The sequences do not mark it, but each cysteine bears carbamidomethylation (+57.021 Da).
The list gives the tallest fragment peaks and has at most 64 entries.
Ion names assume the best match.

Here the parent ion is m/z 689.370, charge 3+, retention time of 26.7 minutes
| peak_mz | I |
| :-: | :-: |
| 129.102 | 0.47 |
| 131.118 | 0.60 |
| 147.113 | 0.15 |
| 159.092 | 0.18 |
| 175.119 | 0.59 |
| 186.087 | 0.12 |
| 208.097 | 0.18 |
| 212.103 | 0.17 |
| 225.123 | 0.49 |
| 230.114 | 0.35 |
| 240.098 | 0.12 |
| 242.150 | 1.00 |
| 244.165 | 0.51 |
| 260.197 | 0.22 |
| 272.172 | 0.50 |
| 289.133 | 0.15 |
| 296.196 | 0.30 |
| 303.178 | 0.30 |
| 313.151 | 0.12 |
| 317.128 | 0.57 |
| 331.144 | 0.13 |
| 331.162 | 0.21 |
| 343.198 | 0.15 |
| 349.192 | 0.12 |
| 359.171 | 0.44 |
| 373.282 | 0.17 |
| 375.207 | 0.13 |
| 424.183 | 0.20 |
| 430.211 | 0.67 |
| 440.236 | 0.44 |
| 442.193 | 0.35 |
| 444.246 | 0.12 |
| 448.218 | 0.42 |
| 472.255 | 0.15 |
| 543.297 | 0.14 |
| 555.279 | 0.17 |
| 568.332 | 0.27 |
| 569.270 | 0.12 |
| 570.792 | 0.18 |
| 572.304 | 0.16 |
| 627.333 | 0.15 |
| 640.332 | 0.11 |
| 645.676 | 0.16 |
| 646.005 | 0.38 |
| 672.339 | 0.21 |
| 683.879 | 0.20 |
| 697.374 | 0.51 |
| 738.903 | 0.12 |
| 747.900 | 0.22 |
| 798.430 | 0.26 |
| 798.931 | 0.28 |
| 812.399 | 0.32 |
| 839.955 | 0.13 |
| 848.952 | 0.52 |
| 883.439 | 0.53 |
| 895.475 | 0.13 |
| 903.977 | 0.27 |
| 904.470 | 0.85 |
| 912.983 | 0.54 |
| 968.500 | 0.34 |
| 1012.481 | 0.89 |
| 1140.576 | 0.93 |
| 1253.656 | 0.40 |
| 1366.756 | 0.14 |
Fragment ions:
175.12,y1
303.18,y2
440.24,y3
568.33,y4
697.37,y5
349.19,y5++
812.40,y6
883.44,y7
1012.48,y8
1140.58,y9
570.79,y9++
1253.66,y10
627.33,y10++
1366.76,y11
683.88,y11++
747.90,y12++
798.43,y13++
848.95,y14++
912.98,y15++
242.15,b2
572.30,b5
738.90,y12-H2O++
839.96,y14-H2O++
903.98,y15-H2O++
904.47,y15-NH3++
968.50,y16-NH3++
225.12,b2-NH3
555.28,b5-NH3
212.10,int QT-H2O
230.11,int QT
313.15,int QTT-H2O
331.16,int QTT
343.20,int TQL
444.25,int TTQL
798.93,y13++ isotope
Proposed sequence: LQQTTQLIKEADEKHQR
Match probability: 99%
Other possibilities: nothing close
Mods: none
Molecular formula: C87H148N28O30
Matched intensity: 61%
Source protein: Gamma-taxilin (TXLNG, Q9NUQ3)
Residues: 308-324
Neutral mass: 2065.088 Da
Stretches of unproven order: L1-Q2

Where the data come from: The sample was obtained from Homo sapiens. Sample details: clinical group: histologically normal; time: fetal; material: ovary; extract: basic reversed-phase peptide fractionation; method: basic reversed-phase fractionation, LTQ Orbitrap Elite; fraction: 03. The sample was digested using trypsin. Fragmented by HCD.